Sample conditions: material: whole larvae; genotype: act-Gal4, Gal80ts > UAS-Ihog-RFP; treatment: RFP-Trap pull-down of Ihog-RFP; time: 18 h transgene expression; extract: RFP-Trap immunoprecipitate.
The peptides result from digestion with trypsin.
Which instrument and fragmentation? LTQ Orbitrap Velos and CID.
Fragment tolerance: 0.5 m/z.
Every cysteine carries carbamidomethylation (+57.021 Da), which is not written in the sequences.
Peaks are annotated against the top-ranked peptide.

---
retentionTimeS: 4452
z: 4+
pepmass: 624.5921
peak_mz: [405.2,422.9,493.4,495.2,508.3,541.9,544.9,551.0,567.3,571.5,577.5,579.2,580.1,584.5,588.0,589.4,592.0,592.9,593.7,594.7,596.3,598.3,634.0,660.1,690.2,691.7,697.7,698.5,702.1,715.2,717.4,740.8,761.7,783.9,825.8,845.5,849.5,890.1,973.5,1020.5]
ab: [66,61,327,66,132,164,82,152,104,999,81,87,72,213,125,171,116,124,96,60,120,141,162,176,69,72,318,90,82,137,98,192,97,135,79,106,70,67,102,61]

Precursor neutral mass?
The value is 2494.339 Da, the product of (m/z − 1.00728) and 4.

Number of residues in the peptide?
Residue count: 21.

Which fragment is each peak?
405.2 y3 +EEK; 589.4 y5 +AL; 717.4 y6 +Q; 845.5 y7 +Q; 973.5 y8 +Q; 493.4 b8++; 541.9 b9++ +P; 598.3 b10++ +L; 634.0 b11++ +A; 890.1 b15++; 697.7 b12++ or b18+++

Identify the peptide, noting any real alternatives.
RHIHITLNPLAQQQQQALEEK
Confidence in the match: 99%

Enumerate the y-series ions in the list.
y3, y5, y6, y7 and y8.

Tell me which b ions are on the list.
b8, b9, b10, b11 and b15.